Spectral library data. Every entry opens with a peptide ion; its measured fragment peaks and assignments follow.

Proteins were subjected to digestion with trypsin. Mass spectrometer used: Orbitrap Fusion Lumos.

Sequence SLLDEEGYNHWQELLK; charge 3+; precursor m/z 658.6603
159.077 5 EG-CO internal
159.091 11 imm W
173.128 100 a2+
175.119 17
185.165 13
186.088 6
187.070 7 EG internal
187.107 8
187.143 10 y3++
197.128 9
199.072 5
199.106 8
199.180 18 LL-CO internal
201.123 43 b2+
207.112 6
211.144 10
213.087 6
213.159 6
215.138 10 EL-CO internal
217.082 7 DE-CO internal
226.119 6
227.102 7
227.176 6 LL internal
228.134 5
229.118 15 LD internal
230.116 5
233.165 5
235.109 5
243.132 6 EL internal
245.075 7 DE internal
249.160 8
259.095 5
260.196 14 y2+
261.157 5
286.140 6
294.182 7
613.364 10
624.299 5
644.327 13 y10++
696.322 5
699.840 5 y11-H2O++
708.853 9 y11++
764.365 8 y12-H2O++
773.371 12 y12++
791.387 7
816.457 13 y6+
822.390 5
826.417 8
830.881 21 y13++
843.448 5
887.427 27 y14++
901.434 7
906.453 8
913.458 5
921.418 5
930.389 6
953.511 6 y7+
1032.493 5
1047.506 6
1067.561 6 y8+
1214.597 5
1287.645 9 y10+
1401.569 11
1514.659 5
ID confidence: 99%

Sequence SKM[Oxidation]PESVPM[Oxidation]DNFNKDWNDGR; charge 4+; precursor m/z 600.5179
159.076 29
159.092 17 imm W
175.119 40 y1+
181.097 29
182.081 26
185.165 20
187.144 90
201.123 16
215.139 22
216.135 25 b2+
226.119 29
232.140 84 y2+
245.095 29
253.118 18
283.140 22
288.203 100
356.191 24
415.162 29
417.161 20
443.157 20
461.211 26 y4+
465.233 19
472.275 23
515.243 24
520.900 30
521.754 24
536.557 19
540.289 54
542.232 90 y13+++
582.260 17
582.363 27
589.264 17 b5+
592.263 21
618.359 16
633.291 27 y10++
647.290 77 y5+
648.284 34
653.374 45
658.284 22 b6-H2O+
676.299 42 b6+
690.799 33 y11++
711.362 18 b7-CH4SO+
731.439 28
732.319 27 y12-CH4SO++
739.329 39
757.349 16 b7-H2O+
762.318 85 y6+
764.318 35 y12++
772.330 19
775.365 34 b7+
776.335 30
780.845 71 y13-CH4SO++
784.415 50
804.334 15 y13-NH3++
812.846 71 y13++
844.525 23
890.409 20 y7+
913.422 44
926.389 15
929.454 29
967.405 19
985.413 46
1004.461 25 y8+
1042.502 38
ID confidence: 99%